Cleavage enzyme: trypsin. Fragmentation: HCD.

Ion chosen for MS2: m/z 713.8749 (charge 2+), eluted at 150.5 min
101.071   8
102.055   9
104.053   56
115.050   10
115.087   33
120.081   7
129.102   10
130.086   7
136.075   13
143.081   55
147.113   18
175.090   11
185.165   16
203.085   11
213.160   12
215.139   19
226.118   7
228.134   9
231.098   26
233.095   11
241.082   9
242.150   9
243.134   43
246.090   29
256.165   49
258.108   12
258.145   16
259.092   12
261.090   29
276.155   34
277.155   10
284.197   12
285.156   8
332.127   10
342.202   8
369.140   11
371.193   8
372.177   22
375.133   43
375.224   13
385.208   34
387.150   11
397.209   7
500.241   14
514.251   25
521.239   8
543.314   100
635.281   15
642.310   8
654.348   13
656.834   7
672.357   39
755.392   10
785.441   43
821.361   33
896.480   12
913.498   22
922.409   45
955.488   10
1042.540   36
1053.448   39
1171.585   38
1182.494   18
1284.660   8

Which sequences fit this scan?
(+43.01)-VIEEQLEPAVEK
How sure: very high

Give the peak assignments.
Imm-Q at 101.071 | Imm-E at 102.055 | a1 at 115.087 | y1-H2O at 129.102 | y1-NH3 at 130.086 | b1 at 143.081 | y1 at 147.113 | internal IE-CO at 215.139 | internal EE-CO at 231.098 | internal EE-H2O at 241.082 | internal QL at 242.150 | internal IE at 243.134 | b2 at 256.165 | internal EQ at 258.108 | y2-H2O at 258.145 | internal EE at 259.092 | y2 at 276.155 | internal EEQ-H2O at 369.140 | internal EQL at 371.193 | internal IEE at 372.177 | y3 at 375.224 | b3 at 385.208 | internal EEQ at 387.150 | internal EPAV at 397.209 | b4 at 514.251 | y5 at 543.314 | b5 at 642.310 | y6-H2O at 654.348 | y6 at 672.357 | b6 at 755.392 | y7 at 785.441 | y8-NH3 at 896.480 | y8 at 913.498 | y9 at 1042.540 | y10 at 1171.585 | y11 at 1284.660

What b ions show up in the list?
b1, b2, b3, b4, b5 and b6.